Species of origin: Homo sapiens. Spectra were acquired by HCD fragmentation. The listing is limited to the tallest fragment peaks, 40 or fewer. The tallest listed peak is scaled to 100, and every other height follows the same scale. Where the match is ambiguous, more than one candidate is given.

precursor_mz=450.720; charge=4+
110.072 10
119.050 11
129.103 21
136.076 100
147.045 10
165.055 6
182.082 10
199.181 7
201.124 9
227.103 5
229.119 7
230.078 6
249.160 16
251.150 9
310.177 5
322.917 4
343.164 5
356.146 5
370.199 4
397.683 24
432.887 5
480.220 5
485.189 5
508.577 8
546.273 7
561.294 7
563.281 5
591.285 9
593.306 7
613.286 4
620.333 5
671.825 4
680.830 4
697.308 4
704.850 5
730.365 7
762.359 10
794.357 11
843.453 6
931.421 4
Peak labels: 182.082 = y1, 310.177 = y2, 697.308 = y5, 794.357 = y6, 397.683 = y6²⁺, 931.421 = y7, 591.285 = y9²⁺, 704.850 = y11²⁺, 762.359 = y12²⁺, 508.577 = y12³⁺, 546.273 = y13³⁺, 249.160 = a2, 201.124 = int LD-CO, 227.103 = int PE, 229.119 = int LD, 230.078 = int DN, 251.150 = int IH, 343.164 = int LDN, 356.146 = int PEE, 480.220 = int DNIH, 485.189 = int PEEE, 613.286 = int PEEEK, 110.072 = imm. H, 136.076 = imm. Y
Potential peptides:
1. YLDNIHLHPEEEKY (confidence 0.99)
Calculated mass: 1798.8526 Da; Intensity explained: 72%; Backbone bonds with an ion: 9 of 13; From protein: UBX domain-containing protein 6 (UBXN6, Q9BZV1); Residues: 181-194; Protein's organism: Homo sapiens; Precursor neutral mass: 1798.851 Da; Residues whose order the peaks leave open: N4-I5, H6-L7